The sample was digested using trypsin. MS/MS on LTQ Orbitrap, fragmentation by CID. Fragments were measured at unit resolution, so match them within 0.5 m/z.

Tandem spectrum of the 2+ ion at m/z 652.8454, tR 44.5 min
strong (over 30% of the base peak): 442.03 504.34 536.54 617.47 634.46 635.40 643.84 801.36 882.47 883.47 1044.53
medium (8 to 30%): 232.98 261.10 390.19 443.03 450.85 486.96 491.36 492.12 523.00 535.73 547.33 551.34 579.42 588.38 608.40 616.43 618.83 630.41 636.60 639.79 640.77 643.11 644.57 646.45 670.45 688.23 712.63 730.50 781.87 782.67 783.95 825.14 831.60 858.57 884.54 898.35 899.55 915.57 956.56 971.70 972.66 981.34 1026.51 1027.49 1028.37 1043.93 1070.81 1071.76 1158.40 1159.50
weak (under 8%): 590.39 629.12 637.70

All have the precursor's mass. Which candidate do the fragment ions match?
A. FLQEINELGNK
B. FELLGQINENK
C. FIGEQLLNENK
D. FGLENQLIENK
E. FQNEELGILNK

C, i.e. FIGEQLLNENK.

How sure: high
Fragment annotation: y2 or b2 261.10, y3 390.19, y4 504.34, y9++ 523.00, y10++ 579.42, y5 617.47, parent-H2O++ 643.84, b6-H2O 670.45, b6 688.23, y6 730.50, b7 801.36, y7 858.57, b8 915.57, b9-H2O or y9-H2O 1026.51, b9-NH3 or y9-NH3 1027.49, y9 1044.53, b10 1158.40, b10 iso1 1159.50